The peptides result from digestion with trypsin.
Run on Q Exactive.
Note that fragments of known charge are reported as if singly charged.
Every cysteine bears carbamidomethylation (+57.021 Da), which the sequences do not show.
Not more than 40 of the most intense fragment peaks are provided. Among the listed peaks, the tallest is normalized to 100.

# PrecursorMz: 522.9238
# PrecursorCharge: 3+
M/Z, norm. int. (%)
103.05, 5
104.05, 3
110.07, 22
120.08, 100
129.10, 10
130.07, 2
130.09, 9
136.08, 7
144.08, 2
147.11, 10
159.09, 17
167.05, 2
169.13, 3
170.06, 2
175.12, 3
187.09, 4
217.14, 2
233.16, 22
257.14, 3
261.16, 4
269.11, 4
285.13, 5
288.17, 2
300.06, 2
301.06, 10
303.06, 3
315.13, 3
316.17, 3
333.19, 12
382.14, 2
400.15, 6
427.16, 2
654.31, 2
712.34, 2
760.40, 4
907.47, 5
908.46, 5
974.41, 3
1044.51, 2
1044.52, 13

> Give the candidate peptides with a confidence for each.
1) FLMMHFANEIWK (confidence 0.99)

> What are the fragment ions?
104.05 -> imm M | 110.07 -> imm H | 120.08 -> imm F | 129.10 -> y1-H2O | 130.09 -> y1-NH3 | 147.11 -> y1 | 159.09 -> imm W | 233.16 -> a2 | 257.14 -> int(HF-CO) | 261.16 -> b2 | 269.11 -> int(MH) | 285.13 -> int(HF) | 315.13 -> int(ANE) | 316.17 -> y2-NH3 | 333.19 -> y2 | 400.15 -> int(MMH) | 760.40 -> y6 | 907.47 -> y7 | 1044.52 -> y8

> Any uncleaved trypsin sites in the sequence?
Missed cleavages: none.